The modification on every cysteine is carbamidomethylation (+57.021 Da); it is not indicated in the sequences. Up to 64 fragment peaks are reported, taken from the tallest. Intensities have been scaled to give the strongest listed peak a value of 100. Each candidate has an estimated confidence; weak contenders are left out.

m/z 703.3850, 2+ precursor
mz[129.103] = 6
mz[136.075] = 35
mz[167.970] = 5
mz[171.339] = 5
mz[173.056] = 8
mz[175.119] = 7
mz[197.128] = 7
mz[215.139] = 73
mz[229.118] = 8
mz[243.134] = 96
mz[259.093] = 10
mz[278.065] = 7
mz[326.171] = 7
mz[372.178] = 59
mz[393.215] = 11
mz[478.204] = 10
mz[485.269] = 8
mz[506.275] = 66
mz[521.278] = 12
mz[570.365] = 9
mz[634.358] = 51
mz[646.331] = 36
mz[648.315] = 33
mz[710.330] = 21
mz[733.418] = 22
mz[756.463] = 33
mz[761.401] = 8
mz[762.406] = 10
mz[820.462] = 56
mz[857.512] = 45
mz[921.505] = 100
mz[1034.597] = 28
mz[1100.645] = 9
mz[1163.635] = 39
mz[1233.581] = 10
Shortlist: {"LEELTSVLQM[Oxidation]VK": "99%"}
Modified residues: oxidation on M10; Elemental formula: C61H108N14O21S; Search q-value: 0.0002; Neutral mass: 1404.755 Da; Stretches of unproven order: L1-E2, M10-K12
Peaks accounted for:
m/z 393.215: y3
m/z 521.278: y4
m/z 634.358: y5
m/z 733.418: y6
m/z 820.462: y7
m/z 921.505: y8
m/z 1034.597: y9
m/z 1163.635: y10
m/z 243.134: b2
m/z 372.178: b3
m/z 485.269: b4
m/z 129.103: y1-H2O
m/z 570.365: y5-CH4SO
m/z 756.463: y7-CH4SO
m/z 857.512: y8-CH4SO
m/z 215.139: a2
m/z 259.093: int(EE)

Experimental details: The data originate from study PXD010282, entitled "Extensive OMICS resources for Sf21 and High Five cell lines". The study's record names Spodoptera frugiperda and Trichoplusia ni. Protein cleavage by trypsin. Where isotope peaks gave a fragment's charge, it was converted to its singly charged m/z.